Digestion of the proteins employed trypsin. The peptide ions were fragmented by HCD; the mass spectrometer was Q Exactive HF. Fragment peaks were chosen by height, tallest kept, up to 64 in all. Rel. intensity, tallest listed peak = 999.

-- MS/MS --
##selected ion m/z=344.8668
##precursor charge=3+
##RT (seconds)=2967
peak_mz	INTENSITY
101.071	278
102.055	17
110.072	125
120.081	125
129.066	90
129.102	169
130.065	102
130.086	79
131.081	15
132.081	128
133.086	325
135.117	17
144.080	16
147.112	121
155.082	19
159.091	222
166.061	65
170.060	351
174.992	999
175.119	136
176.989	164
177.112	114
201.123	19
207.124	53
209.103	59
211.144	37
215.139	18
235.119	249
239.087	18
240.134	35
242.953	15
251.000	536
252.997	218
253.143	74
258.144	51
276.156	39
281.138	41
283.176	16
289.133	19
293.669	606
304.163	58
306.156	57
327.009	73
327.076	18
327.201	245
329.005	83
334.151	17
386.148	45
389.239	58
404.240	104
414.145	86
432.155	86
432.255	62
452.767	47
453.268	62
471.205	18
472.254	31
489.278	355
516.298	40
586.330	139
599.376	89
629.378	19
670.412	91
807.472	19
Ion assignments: y1 (147.112), y2 (276.156), y3 (389.239), y5 (599.376), y6 (670.412), y7 (807.472), y7++ (404.240), y8++ (452.767), b2 (129.066), y1-H2O (129.102), y1-NH3 (130.086), y2-H2O (258.144), y6-NH3++ (327.201), a2 (101.071), immonium E (102.055), immonium H (110.072)
Ranking: {"GAPHAPLLEK": "99%"}
Formula: C47H77N13O13 | Theoretical neutral mass: 1031.5764 Da | Error: +2.1 ppm | Cleavages seen: 7 of 9 | Neutral mass: 1031.579 Da | Stretches of unproven order: G1-A2, P6-L7